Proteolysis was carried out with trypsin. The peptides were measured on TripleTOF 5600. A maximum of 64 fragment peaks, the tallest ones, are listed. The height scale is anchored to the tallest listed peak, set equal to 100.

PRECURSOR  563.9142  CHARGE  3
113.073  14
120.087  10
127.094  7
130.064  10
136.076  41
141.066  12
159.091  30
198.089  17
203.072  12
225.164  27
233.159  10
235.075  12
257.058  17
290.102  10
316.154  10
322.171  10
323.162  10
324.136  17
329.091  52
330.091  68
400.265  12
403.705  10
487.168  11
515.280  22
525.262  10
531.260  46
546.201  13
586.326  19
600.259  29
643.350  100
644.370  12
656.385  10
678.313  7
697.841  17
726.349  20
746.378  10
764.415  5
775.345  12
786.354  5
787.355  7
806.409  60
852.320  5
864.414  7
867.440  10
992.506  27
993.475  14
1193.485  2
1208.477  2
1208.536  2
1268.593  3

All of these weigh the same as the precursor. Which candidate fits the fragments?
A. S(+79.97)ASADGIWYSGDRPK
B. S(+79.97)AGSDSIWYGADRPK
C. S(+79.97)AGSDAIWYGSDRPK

Best fit: B
In terms of matched b and y ions, the counts are 2 for A, 8 for B and 3 for C.

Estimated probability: 99%
Assigned peaks: 400.27 y3, 586.33 y5, 643.35 y6, 806.41 y7, 403.71 y7++, 992.51 y8, 697.84 y12++, 726.35 y13++, 141.07 b2-H3PO4, 198.09 b3-H3PO4, 600.26 b7-H3PO4, 786.35 b8-H3PO4, 531.26 precursor-H3PO4+++, 136.08 imm(Y), 159.09 imm(W)